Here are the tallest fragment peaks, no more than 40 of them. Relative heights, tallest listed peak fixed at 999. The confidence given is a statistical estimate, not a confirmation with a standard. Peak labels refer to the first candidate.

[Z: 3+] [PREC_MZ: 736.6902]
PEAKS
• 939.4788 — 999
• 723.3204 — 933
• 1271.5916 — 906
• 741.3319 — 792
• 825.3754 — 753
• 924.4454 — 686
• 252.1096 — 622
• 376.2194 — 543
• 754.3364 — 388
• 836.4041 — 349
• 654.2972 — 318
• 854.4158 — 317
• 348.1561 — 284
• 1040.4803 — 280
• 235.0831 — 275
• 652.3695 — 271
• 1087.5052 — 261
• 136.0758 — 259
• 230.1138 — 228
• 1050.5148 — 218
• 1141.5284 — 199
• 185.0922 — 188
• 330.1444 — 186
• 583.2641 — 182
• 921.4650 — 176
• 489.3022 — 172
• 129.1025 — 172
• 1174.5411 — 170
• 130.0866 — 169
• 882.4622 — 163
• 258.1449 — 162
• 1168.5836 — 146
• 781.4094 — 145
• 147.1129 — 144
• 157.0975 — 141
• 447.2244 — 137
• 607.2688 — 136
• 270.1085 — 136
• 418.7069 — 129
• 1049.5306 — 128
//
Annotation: 147.1129 y1, 376.2194 y3, 489.3022 y4, 652.3695 y5, 781.4094 y6, 882.4622 y7, 939.4788 y8, 1168.5836 y10, 252.1096 b2, 583.2641 b5, 654.2972 b6, 741.3319 b7, 854.4158 b8, 1040.4803 b10, 1141.5284 b11, 129.1025 y1-H2O, 130.0866 y1-NH3, 258.1449 y2-NH3, 921.4650 y8-H2O, 1049.5306 y9-H2O, 1050.5148 y9-NH3, 235.0831 b2-NH3, 723.3204 b7-H2O, 836.4041 b8-H2O, 418.7069 b8-H2O++, 230.1138 internal TQ, 136.0758 Imm-Y
Rank 1: NHPAYASIADTQGTEYLTQK
Probability correct: 99%
Next best: none close
Chemical formula: C96H146N26O34
Matched intensity: 66%
Observed mass: 2207.049 Da
Order not fixed by the main ion series: N1-H2, P3-Y5, A9-D10, T18-Q19

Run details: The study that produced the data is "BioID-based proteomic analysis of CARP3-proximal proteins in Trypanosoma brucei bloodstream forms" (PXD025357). Taxon: Trypanosoma brucei. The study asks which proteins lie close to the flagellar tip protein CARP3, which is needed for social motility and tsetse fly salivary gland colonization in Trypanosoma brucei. Sample conditions: material: cells; time: bloodstream form. Enzymatic digestion was performed using trypsin. For these measurements the instrument was Q Exactive. Multiply charged fragments may be listed at their singly charged m/z, since the data were charge-deconvoluted.